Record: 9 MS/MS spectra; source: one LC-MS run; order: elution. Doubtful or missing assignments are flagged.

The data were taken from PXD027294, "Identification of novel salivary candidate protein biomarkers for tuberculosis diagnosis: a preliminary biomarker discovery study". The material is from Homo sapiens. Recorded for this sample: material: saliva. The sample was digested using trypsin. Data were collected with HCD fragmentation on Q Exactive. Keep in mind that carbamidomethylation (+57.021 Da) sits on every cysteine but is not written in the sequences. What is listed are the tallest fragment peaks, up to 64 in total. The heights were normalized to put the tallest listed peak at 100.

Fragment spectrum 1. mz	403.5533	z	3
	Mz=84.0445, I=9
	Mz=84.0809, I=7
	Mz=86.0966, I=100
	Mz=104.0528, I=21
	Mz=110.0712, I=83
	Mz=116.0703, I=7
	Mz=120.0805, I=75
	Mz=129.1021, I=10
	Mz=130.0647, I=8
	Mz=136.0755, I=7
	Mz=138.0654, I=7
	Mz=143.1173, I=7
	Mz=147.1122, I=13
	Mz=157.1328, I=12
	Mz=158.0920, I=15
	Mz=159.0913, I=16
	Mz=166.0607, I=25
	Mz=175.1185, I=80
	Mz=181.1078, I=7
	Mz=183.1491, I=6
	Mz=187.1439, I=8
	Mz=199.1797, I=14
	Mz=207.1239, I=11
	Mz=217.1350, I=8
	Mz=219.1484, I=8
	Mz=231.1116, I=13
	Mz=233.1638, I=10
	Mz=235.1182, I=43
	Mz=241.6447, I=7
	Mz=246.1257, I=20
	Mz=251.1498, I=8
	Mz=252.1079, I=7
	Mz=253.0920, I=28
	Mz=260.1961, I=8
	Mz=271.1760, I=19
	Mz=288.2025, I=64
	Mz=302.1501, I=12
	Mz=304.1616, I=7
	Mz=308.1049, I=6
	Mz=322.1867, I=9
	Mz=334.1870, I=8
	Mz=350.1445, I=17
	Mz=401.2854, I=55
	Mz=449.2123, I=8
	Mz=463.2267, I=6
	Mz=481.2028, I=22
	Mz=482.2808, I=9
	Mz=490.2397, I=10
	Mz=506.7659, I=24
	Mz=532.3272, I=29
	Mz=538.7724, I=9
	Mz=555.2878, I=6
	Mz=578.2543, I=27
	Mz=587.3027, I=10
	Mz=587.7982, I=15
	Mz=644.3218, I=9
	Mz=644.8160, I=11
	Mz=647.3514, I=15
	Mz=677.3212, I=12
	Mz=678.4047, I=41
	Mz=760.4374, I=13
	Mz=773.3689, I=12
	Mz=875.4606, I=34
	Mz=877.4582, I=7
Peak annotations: y1+ +R (175.1185); y2+ +L (288.2025); y3+ +L (401.2854); y4+ +M (532.3272); y5+ +D (647.3514); y6+ +L (760.4374); y7+ +D (875.4606); y8++ +H (506.7659); y9++ +P (555.2878); b3+ +VPH (334.1870); b4+ +D (449.2123); b6+ +LD (677.3212); y1-NH3+ (158.0920); y2-NH3+ (271.1760); PH-CO internal (207.1239); PH internal (235.1182); HD internal (253.0920); PHD internal (350.1445); PHDL internal (463.2267); HDLD internal (481.2028); PHDLD internal (578.2543); imm L/I (86.0966); imm M (104.0528); imm H (110.0712)
Candidate: VPHDLDMLLR
Confidence in the match: high
Alternatives: none
Calculated monoisotopic mass: 1207.6383 Da | Error: -0.2 ppm | Share of listed intensity explained: 60% | Bond coverage: 9 of 9 | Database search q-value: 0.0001 | Protein: Phospholipid transfer protein (PLTP, P55058) | Position in protein: 295-304 | Neutral mass: 1207.638 Da

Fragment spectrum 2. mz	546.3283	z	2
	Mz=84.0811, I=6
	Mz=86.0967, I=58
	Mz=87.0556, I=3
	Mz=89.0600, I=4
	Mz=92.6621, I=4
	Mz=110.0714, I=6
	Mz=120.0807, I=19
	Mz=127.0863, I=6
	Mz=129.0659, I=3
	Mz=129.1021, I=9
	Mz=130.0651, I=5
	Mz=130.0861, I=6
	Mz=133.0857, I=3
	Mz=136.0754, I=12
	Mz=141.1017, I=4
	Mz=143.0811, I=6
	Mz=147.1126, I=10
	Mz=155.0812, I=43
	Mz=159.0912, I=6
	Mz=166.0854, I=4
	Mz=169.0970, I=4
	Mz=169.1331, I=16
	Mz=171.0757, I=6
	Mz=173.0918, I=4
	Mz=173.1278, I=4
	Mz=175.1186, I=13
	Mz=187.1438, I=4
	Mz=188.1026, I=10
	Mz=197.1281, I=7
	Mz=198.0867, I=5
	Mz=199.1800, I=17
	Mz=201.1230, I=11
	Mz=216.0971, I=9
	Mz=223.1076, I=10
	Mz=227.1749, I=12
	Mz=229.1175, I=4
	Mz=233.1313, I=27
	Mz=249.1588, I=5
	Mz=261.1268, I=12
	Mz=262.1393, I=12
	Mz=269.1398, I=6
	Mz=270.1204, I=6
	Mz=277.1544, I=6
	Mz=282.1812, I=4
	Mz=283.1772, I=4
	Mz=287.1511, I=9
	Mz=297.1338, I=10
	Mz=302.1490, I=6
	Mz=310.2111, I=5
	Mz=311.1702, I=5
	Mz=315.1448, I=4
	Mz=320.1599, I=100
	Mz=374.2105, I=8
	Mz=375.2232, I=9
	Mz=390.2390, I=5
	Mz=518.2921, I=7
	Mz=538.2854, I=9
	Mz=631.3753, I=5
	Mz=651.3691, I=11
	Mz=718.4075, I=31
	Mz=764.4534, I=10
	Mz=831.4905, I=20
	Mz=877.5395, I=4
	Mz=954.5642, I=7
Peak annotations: y1+ +K (147.1126); y2+ +D (262.1393); y4+ +QK (518.2921); y5+ +L (631.3753); y6+ +S (718.4075); y7+ +L (831.4905); y1-H2O+ (129.1021); y1-NH3+ (130.0861); imm K-NH3 (84.0811); imm L/I (86.0967); imm F (120.0807)
Candidate: FLLSLQKDK
Confidence in the match: high
Alternatives: none
Calculated monoisotopic mass: 1090.6386 Da | Error: +3.1 ppm | Share of listed intensity explained: 26% | Bond coverage: 6 of 8 | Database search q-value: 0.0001 | Protein: Histone-lysine N-methyltransferase SETD2 (SETD2, Q9BYW2) | Position in protein: 1356-1364 | Neutral mass: 1090.642 Da
Probably mixed in: NTLIIYLDK (2+, m/z 546.82): b2+ (216.0971); y3+ (375.2232); y4+ (538.2854); y5+ (651.3691); y6+ (764.4534); y7+ (877.5395)

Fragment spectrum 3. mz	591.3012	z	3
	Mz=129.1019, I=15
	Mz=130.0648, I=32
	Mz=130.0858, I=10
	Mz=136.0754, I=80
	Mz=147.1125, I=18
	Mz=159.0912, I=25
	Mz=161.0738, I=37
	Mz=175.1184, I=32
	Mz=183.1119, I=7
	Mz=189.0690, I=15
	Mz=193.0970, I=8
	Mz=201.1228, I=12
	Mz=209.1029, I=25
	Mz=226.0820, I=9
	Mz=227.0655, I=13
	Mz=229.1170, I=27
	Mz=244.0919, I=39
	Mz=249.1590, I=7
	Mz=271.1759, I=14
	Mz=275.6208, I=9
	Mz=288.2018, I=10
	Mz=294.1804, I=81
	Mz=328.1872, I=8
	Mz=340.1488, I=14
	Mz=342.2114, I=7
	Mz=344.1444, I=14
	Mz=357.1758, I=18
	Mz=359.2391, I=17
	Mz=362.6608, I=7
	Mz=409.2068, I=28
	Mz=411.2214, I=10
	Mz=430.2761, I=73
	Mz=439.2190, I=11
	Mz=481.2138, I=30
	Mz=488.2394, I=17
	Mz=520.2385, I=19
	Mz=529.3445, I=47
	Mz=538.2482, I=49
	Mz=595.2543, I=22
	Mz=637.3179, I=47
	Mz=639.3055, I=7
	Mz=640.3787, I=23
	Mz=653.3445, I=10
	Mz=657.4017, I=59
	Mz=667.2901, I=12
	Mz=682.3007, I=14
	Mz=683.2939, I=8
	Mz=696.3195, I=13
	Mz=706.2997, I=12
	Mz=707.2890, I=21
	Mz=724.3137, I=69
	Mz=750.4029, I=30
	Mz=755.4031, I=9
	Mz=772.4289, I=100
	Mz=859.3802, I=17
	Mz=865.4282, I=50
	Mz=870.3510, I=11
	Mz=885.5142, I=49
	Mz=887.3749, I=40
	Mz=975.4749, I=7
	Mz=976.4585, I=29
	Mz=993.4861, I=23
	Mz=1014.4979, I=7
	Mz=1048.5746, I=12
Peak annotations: y1+ +R (175.1184); y2+ +L (288.2018); y3+ +A (359.2391); y4+ +A (430.2761); y5+ +V (529.3445); y6+ +Q (657.4017); y7+ +D (772.4289); y8+ +L (885.5142); y9+ +Y (1048.5746); b2+ +HA (209.1029); b5+ +TGN (481.2138); b6+ +W (667.2901); b7+ +G (724.3137); b7++ (362.6608); b8+ +Y (887.3749); y2-NH3+ (271.1759); y3-NH3+ (342.2114); y6-NH3+ (640.3787); y7-NH3+ (755.4031); b7-H2O+ (706.2997); b7-NH3+ (707.2890); b8-NH3+ (870.3510); a7+ (696.3195); a8+ (859.3802); LD-CO internal (201.1228); LD internal (229.1170); DQ internal (244.0919); LDQ internal (357.1758); YLDQ internal (520.2385); imm Y (136.0754); imm W (159.0912)
Candidate: HATGNWGYLDQVAALR
Confidence in the match: high
Alternatives: none
Calculated monoisotopic mass: 1770.8802 Da | Error: +0.9 ppm | Share of listed intensity explained: 58% | Bond coverage: 12 of 15 | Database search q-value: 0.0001 | Protein: Cocaine esterase (CES2, O00748) | Position in protein: 191-206 | Neutral mass: 1770.882 Da
Probably mixed in: GMQDLVEDFK (2+, m/z 591.28): y1+ (147.1125); b2+ (189.0690); y2+ (294.1804); y3+ (409.2068); y4+ (538.2482); y5+ (637.3179); y6+ (750.4029); y7+ (865.4282); y8+ (993.4861)

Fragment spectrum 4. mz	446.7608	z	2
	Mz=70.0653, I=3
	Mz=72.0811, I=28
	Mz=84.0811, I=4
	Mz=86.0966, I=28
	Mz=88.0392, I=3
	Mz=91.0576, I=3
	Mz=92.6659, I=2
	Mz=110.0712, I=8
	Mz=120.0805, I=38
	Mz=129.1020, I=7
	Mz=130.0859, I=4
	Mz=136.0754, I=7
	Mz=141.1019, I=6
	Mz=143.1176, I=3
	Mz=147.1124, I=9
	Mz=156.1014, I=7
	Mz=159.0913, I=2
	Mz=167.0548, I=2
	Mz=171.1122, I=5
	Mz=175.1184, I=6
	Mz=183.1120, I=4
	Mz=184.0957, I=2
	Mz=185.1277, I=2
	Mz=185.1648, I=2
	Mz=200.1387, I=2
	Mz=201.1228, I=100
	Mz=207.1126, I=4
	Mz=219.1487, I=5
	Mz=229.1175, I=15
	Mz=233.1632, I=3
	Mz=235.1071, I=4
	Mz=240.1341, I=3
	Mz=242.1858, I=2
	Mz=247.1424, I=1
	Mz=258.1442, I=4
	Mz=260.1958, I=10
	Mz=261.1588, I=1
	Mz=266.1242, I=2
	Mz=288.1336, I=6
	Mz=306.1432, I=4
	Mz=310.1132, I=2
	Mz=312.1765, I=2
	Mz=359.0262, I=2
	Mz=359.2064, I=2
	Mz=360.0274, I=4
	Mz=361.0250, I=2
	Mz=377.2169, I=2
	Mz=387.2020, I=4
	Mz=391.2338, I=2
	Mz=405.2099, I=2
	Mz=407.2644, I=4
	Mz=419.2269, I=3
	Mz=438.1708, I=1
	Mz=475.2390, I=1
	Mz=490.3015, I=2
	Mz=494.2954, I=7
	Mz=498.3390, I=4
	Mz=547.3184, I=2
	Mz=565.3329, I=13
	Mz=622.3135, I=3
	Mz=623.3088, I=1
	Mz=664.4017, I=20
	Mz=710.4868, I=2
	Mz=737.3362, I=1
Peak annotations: y1+ +K (147.1124); y2+ +L (260.1958); y3+ +F (407.2644); b2+ +SI (201.1228); b3+ +G (258.1442); y1-H2O+ (129.1020); y1-NH3+ (130.0859); y2-H2O+ (242.1858); b2-H2O+ (183.1120); b3-H2O+ (240.1341); IG-CO internal (143.1176); IG internal (171.1122); DI internal (229.1175); IF-CO internal (233.1632); IF internal (261.1588); imm K-NH3 (84.0811); imm L/I (86.0966); imm D (88.0392); imm F (120.0805)
Candidate: SIGDIFLK
Confidence in the match: very low
Alternatives: GSLLDFLK - very low
Neutral mass: 891.507 Da

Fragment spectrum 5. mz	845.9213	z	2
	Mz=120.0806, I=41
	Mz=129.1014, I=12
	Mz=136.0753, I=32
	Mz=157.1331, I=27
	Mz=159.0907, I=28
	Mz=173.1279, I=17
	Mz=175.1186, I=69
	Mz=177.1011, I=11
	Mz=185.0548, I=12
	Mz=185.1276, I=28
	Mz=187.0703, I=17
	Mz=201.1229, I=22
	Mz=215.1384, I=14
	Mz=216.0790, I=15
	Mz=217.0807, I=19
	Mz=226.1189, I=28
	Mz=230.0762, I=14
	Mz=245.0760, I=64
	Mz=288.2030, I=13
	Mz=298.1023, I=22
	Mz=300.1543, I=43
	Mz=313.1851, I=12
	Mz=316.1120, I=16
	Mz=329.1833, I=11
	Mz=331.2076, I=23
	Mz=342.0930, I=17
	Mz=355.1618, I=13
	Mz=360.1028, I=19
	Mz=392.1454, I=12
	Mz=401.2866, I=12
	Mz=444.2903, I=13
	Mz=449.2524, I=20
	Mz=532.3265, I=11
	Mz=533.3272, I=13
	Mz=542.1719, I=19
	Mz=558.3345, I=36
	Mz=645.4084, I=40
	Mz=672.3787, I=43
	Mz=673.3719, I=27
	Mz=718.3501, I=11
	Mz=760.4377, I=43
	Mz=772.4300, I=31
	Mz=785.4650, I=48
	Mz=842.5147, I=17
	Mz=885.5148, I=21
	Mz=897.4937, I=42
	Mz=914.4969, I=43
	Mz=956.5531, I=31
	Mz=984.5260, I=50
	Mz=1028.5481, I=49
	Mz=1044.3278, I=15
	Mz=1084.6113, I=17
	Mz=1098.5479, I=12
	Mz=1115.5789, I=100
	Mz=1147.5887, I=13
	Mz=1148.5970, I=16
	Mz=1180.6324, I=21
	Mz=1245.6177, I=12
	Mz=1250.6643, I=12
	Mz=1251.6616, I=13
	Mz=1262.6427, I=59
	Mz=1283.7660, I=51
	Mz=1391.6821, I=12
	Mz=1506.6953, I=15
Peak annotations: y1+ +R (175.1186); y5+ (558.3345); y7+ +VD (772.4300); y8+ +I (885.5148); y9+ +A (956.5531); y10+ +Q (1084.6113); a2+ (177.1011); imm F (120.0806)
Candidate: GFGTDEQAIVDVVANR
Confidence in the match: fairly high
Alternatives: none
Calculated monoisotopic mass: 1689.8322 Da | Error: -2.5 ppm | Share of listed intensity explained: 15% | Bond coverage: 6 of 15 | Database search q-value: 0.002 | Protein: Annexin A7 (ANXA7, P20073) | Position in protein: 200-215 | Neutral mass: 1689.828 Da

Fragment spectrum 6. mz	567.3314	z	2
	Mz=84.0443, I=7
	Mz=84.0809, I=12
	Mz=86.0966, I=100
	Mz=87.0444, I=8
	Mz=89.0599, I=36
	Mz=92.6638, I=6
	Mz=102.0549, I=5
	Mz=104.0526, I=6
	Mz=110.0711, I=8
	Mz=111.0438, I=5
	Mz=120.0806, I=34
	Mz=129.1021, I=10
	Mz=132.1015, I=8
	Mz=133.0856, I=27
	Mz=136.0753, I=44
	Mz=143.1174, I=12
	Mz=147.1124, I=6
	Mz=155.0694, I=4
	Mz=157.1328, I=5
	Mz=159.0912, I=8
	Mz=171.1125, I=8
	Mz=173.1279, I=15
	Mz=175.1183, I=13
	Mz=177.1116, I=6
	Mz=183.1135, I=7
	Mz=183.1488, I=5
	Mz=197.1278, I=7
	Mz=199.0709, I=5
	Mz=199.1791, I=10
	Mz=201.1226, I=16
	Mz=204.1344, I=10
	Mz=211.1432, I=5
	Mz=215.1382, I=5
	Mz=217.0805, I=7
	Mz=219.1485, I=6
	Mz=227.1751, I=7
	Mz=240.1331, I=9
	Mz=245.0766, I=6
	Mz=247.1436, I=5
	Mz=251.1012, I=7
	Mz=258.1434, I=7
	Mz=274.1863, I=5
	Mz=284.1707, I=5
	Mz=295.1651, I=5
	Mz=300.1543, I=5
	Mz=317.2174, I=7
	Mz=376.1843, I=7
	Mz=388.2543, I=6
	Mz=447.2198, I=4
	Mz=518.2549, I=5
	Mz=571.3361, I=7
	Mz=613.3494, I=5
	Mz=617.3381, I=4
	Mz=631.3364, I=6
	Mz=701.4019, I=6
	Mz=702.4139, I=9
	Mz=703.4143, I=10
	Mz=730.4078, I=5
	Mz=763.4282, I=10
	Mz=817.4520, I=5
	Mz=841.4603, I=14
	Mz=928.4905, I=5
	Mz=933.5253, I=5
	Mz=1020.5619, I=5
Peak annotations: y1+ +K (147.1124); y3+ +LQ (388.2543); y6+ +FID (763.4282); y8+ +GI (933.5253); b2+ +SL (201.1226); b3+ +G (258.1434); y1-H2O+ (129.1021); b2-H2O+ (183.1135); b3-H2O+ (240.1331); a2+ (173.1279); FID internal (376.1843); imm Q-NH3 (84.0443); imm K-NH3 (84.0809); imm L/I (86.0966); imm F (120.0806)
Candidate: SLGIFIDLQK
Confidence in the match: high
Alternatives: none
Calculated monoisotopic mass: 1132.6492 Da | Error: -0.8 ppm | Share of listed intensity explained: 38% | Bond coverage: 5 of 9 | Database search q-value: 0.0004 | Protein: SH3 domain and tetratricopeptide repeat-containing protein 1 (SH3TC1, Q8TE82) | Position in protein: 1056-1065 | Neutral mass: 1132.648 Da

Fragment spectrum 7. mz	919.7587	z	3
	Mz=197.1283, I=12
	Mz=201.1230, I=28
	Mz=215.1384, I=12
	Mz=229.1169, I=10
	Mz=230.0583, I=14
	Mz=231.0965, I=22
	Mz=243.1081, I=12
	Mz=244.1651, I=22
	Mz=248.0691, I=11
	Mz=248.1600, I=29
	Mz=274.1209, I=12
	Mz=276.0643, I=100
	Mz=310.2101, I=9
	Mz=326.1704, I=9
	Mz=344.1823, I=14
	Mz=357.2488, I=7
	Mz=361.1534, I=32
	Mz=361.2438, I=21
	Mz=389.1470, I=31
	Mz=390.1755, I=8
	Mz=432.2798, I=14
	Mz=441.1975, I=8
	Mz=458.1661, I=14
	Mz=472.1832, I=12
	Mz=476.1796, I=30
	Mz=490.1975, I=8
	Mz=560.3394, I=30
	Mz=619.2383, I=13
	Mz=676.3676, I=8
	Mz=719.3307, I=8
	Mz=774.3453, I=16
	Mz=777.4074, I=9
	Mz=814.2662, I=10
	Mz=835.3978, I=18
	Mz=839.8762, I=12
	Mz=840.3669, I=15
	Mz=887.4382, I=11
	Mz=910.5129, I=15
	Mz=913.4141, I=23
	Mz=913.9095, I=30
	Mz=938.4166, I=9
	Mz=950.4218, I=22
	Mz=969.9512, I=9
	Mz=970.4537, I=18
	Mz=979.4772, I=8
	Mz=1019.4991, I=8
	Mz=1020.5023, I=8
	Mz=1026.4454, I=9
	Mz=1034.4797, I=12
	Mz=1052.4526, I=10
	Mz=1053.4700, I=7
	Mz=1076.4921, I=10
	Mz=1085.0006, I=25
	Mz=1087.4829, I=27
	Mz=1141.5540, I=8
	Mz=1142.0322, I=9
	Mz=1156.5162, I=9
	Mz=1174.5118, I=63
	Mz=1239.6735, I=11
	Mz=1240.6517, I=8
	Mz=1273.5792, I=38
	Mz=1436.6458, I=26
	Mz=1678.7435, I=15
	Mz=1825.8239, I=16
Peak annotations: y2+ +TK (248.1600); y3+ +L (361.2438); y4+ +A (432.2798); y6+ +GA (560.3394); y8+ +CD (835.3978); y9+ +D (950.4218); y10+ +H (1087.4829); y11+ +S (1174.5118); y12+ +V (1273.5792); y13+ +Y (1436.6458); y15+ +NQ (1678.7435); y15++ (839.8762); y16+ +F (1825.8239); y16++ (913.4141); y17++ +I (969.9512); y18++ +E (1034.4797); y19++ +T (1085.0006); b2+ +SI (201.1230); b3+ +C (361.1534); b4+ +D (476.1796); y14-NH3++ (774.3453); y19-NH3++ (1076.4921); b4-H2O+ (458.1661); IT-H2O internal (197.1283); IT internal (215.1384); DI internal (229.1169); TE internal (231.0965); NQ internal (243.1081); CD-CO internal (248.0691); IC internal (274.1209); CD internal (276.0643); ITE-H2O internal (326.1704); ITE internal (344.1823); ICD internal (389.1470); FNQ internal (390.1755); CDIT internal (490.1975); y16++ M+1 (913.9095); y17++ M+1 (970.4537)
Candidate: SICDITEIFNQYVSHDCDGAALTK
Confidence in the match: high
Alternatives: none
Calculated monoisotopic mass: 2756.2422 Da | Error: +4.4 ppm | Share of listed intensity explained: 76% | Bond coverage: 18 of 23 | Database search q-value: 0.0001 | Protein: Trichohyalin (TCHH, Q07283) | Position in protein: 7-30 | Neutral mass: 2756.254 Da

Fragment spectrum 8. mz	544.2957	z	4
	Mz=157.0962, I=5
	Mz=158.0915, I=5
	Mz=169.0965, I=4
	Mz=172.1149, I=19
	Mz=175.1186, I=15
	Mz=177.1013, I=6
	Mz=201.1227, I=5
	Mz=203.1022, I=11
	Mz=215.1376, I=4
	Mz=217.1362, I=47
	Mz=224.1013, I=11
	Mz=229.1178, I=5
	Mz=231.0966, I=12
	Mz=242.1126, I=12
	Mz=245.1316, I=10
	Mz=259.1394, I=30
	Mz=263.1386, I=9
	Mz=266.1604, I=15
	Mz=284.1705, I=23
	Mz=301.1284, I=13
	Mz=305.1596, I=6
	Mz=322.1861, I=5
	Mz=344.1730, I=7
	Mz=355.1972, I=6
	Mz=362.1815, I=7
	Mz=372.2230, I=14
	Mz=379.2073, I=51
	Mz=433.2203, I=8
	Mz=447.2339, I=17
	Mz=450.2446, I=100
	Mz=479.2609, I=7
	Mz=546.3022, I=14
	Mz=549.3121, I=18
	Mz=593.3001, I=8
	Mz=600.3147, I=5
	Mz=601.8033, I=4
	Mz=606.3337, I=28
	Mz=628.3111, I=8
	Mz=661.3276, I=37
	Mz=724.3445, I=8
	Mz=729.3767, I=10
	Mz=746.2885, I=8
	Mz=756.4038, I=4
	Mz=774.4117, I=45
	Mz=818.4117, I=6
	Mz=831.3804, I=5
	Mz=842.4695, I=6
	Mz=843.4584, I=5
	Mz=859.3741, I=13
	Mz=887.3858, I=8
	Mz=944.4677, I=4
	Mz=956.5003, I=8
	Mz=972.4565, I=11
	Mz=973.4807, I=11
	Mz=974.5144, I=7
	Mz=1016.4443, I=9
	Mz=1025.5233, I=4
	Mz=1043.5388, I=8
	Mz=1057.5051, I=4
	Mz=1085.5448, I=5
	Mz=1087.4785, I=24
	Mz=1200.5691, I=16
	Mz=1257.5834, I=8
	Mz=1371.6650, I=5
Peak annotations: y1+ +R (175.1186); b4+ (450.2446); b12++ (628.3111); y1-NH3+ (158.0915); y19-NH3++ (1043.5388); b4-NH3+ (433.2203)
Candidate: AQLHPPPAEEQGPAGLRLHR
Confidence in the match: low
Alternatives: none
Neutral mass: 2173.154 Da

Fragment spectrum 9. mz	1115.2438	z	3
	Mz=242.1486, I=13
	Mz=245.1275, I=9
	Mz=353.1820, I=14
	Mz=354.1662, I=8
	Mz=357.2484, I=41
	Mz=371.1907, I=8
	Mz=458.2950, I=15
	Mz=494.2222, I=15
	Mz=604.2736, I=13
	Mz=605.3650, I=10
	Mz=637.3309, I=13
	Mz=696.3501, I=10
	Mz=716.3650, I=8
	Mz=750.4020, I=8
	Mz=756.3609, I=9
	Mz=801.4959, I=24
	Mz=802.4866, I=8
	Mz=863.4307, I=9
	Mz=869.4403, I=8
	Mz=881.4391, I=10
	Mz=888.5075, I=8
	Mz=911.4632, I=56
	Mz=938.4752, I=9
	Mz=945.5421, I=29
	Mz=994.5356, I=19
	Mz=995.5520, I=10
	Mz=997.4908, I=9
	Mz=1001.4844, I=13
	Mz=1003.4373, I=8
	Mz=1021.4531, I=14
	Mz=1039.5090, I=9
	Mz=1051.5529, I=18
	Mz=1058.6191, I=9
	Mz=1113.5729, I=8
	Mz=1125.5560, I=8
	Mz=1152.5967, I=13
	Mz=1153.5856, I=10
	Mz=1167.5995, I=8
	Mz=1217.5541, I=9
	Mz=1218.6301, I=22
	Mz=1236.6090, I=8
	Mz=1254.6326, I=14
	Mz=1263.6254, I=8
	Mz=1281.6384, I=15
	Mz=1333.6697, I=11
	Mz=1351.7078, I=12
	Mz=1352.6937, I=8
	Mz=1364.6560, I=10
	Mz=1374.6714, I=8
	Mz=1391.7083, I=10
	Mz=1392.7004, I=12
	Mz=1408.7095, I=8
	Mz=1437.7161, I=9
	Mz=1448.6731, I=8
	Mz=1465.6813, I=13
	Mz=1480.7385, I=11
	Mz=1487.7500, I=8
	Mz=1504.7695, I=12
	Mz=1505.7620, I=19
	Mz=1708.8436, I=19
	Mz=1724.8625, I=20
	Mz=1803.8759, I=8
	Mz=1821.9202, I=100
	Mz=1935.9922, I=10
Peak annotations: y3+ +PIK (357.2484); y4+ +T (458.2950); y5+ +F (605.3650); y8+ +SPV (888.5075); y9+ +G (945.5421); y10+ +L (1058.6191); y12+ +DC (1333.6697); y13+ +F (1480.7385); y15+ +PF (1724.8625); y16+ +P (1821.9202); y16++ (911.4632); b2+ +QI (242.1486); b3+ +E (371.1907); b3-H2O+ (353.1820); b3-NH3+ (354.1662); b7-NH3+ (756.3609); b8-NH3+ (869.4403); b9-H2O+ (997.4908); b11-H2O+ (1167.5995); b12-H2O+ (1254.6326); b13-H2O+ (1391.7083); b13-H2O++ (696.3501); b14-H2O+ (1504.7695); b14-NH3+ (1505.7620); PF internal (245.1275); PPFFD internal (604.2736); b13-H2O+ M+1 (1392.7004)
Candidate: QIETGPFLEAVSHLPPFFDCLGSPVFTPIK
Confidence in the match: fairly high
Alternatives: none
Calculated monoisotopic mass: 3342.6999 Da | Error: +2.9 ppm | Share of listed intensity explained: 54% | Bond coverage: 12 of 29 | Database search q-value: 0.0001 | Protein: Glycolipid transfer protein (GLTP, Q9NZD2) | Position in protein: 17-46 | Neutral mass: 3342.710 Da